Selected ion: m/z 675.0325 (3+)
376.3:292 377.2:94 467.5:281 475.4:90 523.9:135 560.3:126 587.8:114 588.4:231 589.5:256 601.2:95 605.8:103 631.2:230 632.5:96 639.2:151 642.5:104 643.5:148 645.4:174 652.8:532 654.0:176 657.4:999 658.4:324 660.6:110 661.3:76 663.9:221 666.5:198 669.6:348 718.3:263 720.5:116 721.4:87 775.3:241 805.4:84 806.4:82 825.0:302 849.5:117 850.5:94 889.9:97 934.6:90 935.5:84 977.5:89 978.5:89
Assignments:
  652.8 b(8)^2
  376.3 y(1)
  467.5 b(5)^2
  718.3 b(9)^2
  589.5 y(3)
  775.3 b(10)^2
  643.5 b(8)-H2O^2
  523.9 b(6)^2
  849.5 y(5)
  720.5 y(4)
  587.8 b(7)^2
  377.2 y(1) 13C
  475.4 y(2)
  977.5 y(6)
  805.4 b(4)
Top candidate: (+229.16)-QYFHQLQEMNVK(+229.16)
Certainty: very high, 99%
Modified residues: a TMT 6/10/11-plex tag on the N-terminus and a TMT 6/10/11-plex tag on K12
Bond coverage: 8 of 11
From protein: Leucine-rich PPR motif-containing protein, mitochondrial (Lrpprc, Q6PB66)
Protein positions: 605-616

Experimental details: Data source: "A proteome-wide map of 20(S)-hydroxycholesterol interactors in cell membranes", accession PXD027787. The sample material stems from Mus musculus. The digesting enzyme was trypsin. Method used for fragmentation: CID. Fragments were measured at unit resolution, so match them within 0.5 m/z.